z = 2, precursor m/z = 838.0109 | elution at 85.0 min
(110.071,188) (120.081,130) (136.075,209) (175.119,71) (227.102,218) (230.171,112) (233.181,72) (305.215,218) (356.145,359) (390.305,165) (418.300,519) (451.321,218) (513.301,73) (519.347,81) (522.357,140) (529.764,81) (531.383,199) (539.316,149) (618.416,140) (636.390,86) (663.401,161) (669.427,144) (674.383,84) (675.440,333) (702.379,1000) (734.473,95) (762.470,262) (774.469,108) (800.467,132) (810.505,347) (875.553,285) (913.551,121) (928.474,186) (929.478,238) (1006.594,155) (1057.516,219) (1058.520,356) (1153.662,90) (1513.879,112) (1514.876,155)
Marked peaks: 120.081 [immonium F] | 305.215 [whole tag] | 390.305 [a1] | 418.300 [b1] | 451.321 [y1] | 519.347 [b2] | 522.357 [y2] | 663.401 [b4] | 669.427 [y3] | 734.473 [a5] | 762.470 [b5] | 800.467 [y4] | 875.553 [b6] | 913.551 [y5] | 1006.594 [b7] | 1153.662 [b8]
Candidates: {"[+304.2071]-LTSGVLMFAK[+304.2071]": 0.99}
Modified residues: a TMTpro tag on the N-terminus and a TMTpro tag on K10 | Molecular formula: C65[13C]14H133N13[15N]4O19S | Monoisotopic mass: 1674.0035 Da | Matched intensity: 36% | Backbone bonds with an ion: 8 of 9 | Source protein: Pseudouridylate synthase RPUSD2 (RPUSD2, Q8IZ73) | Protein positions: 276-285 | Taxon: Homo sapiens | Measured neutral mass: 1674.007 Da | Order not fixed by the main ion series: S3-G4

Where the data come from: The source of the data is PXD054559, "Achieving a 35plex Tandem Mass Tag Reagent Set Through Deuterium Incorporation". Species sampled: Homo sapiens. The sample: material: cells. For digestion, trypsin was used. Fragmented using HCD.